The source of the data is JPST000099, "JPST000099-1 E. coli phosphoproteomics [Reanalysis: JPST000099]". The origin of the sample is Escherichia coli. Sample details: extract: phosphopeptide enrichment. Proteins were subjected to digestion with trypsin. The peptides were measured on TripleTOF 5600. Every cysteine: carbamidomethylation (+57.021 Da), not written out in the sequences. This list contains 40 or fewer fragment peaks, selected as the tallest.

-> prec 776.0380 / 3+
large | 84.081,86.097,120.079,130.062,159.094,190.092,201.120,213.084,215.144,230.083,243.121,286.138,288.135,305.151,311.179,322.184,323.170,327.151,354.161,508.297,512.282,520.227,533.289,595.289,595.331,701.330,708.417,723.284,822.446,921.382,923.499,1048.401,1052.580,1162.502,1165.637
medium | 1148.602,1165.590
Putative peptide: MKDEEWNDIIETNLSSVFR, good
Modified residues: none
Monoisotopic mass: 2325.0947 Da
Mass error: -1.1 ppm
Share of listed intensity explained: 47%
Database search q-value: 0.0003
Taxon: Escherichia coli
Neutral mass: 2325.092 Da
Stretches of unproven order: M1-D8, I10-E11, S16-V17, F18-R19
Fragment matches: 84.081 imm K-NH3 | 86.097 imm L/I | 120.079 imm F | 159.094 imm W | 243.121 b2-NH3+ | 322.184 y2+ | 508.297 y4+ | 595.331 y5+ | 708.417 y6+ | 822.446 y7+ | 923.499 y8+ | 1048.401 b8+ | 1148.602 y10-NH3+ | 1165.637 y10+